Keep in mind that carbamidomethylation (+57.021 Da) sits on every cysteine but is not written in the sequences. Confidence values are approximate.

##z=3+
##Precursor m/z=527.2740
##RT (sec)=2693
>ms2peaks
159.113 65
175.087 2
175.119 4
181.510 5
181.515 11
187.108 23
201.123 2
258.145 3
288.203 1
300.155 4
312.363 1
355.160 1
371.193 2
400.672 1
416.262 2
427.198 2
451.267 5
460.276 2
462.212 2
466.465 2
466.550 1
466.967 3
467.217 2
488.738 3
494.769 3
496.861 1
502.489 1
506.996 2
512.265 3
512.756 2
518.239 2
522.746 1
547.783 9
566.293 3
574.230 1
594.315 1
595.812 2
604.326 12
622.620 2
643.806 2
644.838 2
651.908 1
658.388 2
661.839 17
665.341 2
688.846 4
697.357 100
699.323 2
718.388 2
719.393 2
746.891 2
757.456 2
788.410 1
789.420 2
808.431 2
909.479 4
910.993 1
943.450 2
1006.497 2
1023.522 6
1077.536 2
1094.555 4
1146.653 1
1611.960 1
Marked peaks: {"175.119": "y_1", "288.203": "y_2", "451.267": "y_3", "566.293": "y_4", "808.431": "y_6", "909.479": "y_7", "1023.522": "y_8", "512.265": "y_8 2+", "1094.555": "y_9", "547.783": "y_9 2+", "604.326": "y_10 2+", "661.839": "y_11 2+", "697.357": "y_12 2+", "746.891": "y_13 2+", "187.108": "b_2", "258.145": "b_3", "1006.497": "y_8-NH3", "1077.536": "y_9-NH3", "595.812": "y_10-NH3 2+", "688.846": "y_12-NH3 2+", "355.160": "b_4-H2O", "159.113": "a_2", "300.155": "int ADL", "371.193": "int ADLA"}
Proposed peptides:
  SVADLANTNKDYLR (99%)
Formula: C67H110N20O24 | Monoisotopic mass: 1578.8002 Da | Share of listed intensity explained: 77% | Order not shown by the fragments: N9-K10

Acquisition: Organism(s): Chlamydomonas reinhardtii. Sample details: strain: CC-4422 (dhc1b-3, mt+); genotype: dhc1b-3 temperature-sensitive dynein-2 heavy chain mutant; material: cilia; treatment: 34 °C for 10 hours, in situ DSSO cross-linking; medium: Tris-acetate-phosphate (TAP); extract: DSSO cross-linked peptides, size exclusion chromatography fraction; fraction: SEC B12. enzyme=trypsin. The spectra were recorded on Orbitrap Eclipse.